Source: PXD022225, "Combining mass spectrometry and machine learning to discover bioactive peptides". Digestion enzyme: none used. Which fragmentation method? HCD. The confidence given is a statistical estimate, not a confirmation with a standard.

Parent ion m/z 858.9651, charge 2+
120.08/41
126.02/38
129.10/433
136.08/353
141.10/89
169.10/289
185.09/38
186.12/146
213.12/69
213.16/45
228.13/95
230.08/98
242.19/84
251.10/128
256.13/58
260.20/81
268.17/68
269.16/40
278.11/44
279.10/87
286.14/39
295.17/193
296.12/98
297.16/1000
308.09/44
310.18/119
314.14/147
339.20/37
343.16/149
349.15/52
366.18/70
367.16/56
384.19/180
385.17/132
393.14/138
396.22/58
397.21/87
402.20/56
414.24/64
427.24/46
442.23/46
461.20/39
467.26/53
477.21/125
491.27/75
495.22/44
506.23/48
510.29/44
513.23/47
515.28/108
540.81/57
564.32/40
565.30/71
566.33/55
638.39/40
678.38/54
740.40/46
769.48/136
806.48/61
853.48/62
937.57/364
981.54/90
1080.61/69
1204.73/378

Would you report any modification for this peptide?
None.

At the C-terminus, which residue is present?
Leucine or isoleucine, symbol L/I.

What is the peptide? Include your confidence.
GDLKTPAGLQVLNDYL [99%]

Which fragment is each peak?
y(2) (295.17); b(3) (286.14); b(4) (414.24); b(5) (515.28); b(8) (740.40); b(9) (853.48); b(9)++ (427.24); b(10) (981.54); b(10)++ (491.27); b(11) (1080.61); b(11)++ (540.81); y(4)-H2O (506.23); b(4)-H2O (396.22); b(4)-NH3 (397.21); imm Y (136.08)